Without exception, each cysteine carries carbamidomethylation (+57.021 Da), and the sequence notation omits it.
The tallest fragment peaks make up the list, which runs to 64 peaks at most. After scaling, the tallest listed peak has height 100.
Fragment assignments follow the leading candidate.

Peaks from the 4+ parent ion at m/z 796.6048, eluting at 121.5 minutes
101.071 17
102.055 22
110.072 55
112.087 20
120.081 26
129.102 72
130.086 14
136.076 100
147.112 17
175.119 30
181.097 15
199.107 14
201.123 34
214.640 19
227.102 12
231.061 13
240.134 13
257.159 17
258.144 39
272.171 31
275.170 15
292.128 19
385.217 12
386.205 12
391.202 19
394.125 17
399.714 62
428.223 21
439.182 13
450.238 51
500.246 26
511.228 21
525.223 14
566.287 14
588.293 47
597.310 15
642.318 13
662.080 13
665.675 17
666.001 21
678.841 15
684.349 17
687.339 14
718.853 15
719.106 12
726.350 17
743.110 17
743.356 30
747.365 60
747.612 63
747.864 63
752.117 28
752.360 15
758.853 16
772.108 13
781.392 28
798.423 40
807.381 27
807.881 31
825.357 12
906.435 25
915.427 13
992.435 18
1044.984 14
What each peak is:
mz,ion
175.119,y1
272.171,y2
214.640,y3 2+
798.423,y7
399.714,y7 2+
450.238,y8 2+
588.293,y10 2+
758.853,y13 2+
807.381,y14 2+
665.675,y17 3+
500.246,b4
684.349,y6-NH3
781.392,y7-NH3
391.202,y7-NH3 2+
201.123,a2
385.217,internal LDR
439.182,internal PPED
101.071,imm. Q
102.055,imm. E
112.087,imm. R-NH3
120.081,imm. F
807.881,y14 2+ isotope
Best hit: DLDRPES[Phospho]QS[Phospho]PKRPPEDFETPSGERPR with an M+1 precursor
Assignment confidence: good
Other possibilities: none in contention
Formula: C127H202N40O52P2
From protein: General transcription factor 3C polypeptide 2 (GTF3C2, Q8WUA4)
Species: Homo sapiens
Residues the ladder does not order: D1-R4, P5-S9, P10-R12, P14-D16, F17-E18, P20-E23

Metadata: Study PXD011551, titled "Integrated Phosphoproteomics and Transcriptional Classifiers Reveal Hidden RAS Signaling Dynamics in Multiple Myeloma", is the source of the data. The sample under study is from Homo sapiens. Conditions of this sample: health: multiple myeloma; strain: MM.1S; extract: phosphopeptide enrichment (Fe3+-IMAC). For digestion, trypsin was used. The spectra come from Q Exactive Plus, and fragmentation was by HCD.